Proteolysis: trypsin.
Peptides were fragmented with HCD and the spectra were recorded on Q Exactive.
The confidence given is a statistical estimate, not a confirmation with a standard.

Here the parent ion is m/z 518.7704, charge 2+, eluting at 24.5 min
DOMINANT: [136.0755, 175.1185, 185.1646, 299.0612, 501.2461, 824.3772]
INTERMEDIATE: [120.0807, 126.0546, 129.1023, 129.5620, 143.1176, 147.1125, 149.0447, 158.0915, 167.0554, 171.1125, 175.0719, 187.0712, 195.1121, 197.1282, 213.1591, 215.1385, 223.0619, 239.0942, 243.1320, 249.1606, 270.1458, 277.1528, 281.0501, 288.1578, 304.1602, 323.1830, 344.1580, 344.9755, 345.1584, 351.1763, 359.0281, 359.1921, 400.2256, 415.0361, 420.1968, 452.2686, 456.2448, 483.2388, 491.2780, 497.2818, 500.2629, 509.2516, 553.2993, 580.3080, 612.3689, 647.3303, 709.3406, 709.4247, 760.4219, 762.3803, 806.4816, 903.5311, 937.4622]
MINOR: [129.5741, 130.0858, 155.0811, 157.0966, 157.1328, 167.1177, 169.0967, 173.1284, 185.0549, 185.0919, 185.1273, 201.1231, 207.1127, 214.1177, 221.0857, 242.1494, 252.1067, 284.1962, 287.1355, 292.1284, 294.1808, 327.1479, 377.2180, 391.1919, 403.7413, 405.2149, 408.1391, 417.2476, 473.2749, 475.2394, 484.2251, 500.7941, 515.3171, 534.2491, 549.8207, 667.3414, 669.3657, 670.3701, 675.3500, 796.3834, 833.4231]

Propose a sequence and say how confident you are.
VIDEYLER
Confidence: firm
Other candidates: none in contention

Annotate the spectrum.
y6 (824.3772) | a2 (185.1646) | y1 (175.1185) | immonium Y (136.0755) | b2 (213.1591) | y7 (937.4622) | y4 (580.3080) | y1-17 (158.0915) | y2 (304.1602) | y2-17 (287.1355) | internal DEY (408.1391) | y3 (417.2476)

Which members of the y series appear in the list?
y1, y2, y3, y4, y6 and y7.

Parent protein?
Photosystem I reaction center subunit N, chloroplastic (PSAN, P49107), residues 88 to 95 (not unique: other genes encoding it, 1).